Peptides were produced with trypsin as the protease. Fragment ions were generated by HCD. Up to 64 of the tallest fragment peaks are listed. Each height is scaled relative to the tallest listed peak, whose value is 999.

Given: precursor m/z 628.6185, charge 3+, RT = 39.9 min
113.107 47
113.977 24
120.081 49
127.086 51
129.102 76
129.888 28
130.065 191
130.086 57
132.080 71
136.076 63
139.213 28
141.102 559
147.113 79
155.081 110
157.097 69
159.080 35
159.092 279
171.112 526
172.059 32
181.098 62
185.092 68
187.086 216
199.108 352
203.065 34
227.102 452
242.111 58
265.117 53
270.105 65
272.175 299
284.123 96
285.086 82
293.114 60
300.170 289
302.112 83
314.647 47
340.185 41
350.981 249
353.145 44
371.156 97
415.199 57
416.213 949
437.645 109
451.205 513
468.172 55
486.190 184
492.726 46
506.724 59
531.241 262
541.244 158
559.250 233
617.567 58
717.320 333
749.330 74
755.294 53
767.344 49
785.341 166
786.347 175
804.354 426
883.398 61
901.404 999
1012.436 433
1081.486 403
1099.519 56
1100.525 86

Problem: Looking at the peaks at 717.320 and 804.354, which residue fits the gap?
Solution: Gap of 87.034 observed, consistent with residue mass 87.032 for serine (S).

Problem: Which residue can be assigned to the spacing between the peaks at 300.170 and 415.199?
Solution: The spacing of 115.029 matches aspartate (D), whose residue mass is 115.027.

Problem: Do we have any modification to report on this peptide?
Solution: The answer is no.

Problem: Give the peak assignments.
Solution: {"127.086": "int GP-CO", "129.102": "y1-H2O", "130.086": "y1-NH3", "147.113": "y1", "155.081": "int GP", "157.097": "int PS-CO", "159.092": "immonium W", "171.112": "int PT-CO", "181.098": "int PT-H2O", "185.092": "int PS", "199.108": "int PT", "203.065": "int DS", "227.102": "int PE", "242.111": "int SGP", "272.175": "a2", "284.123": "int GPE", "300.170": "b2", "302.112": "int WD", "371.156": "int SGPE", "415.199": "b3", "416.213": "y4", "451.205": "y8++", "492.726": "y9-H2O++", "531.241": "y5", "541.244": "b5-H2O", "559.250": "b5", "717.320": "y6", "767.344": "b7-H2O", "785.341": "b7", "786.347": "y7-H2O", "804.354": "y7", "883.398": "y8-H2O", "901.404": "y8", "1081.486": "y10-H2O", "1099.519": "y10"}

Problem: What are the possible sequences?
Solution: LWDSGPEPTPSWDGPDK
Estimated confidence: 99%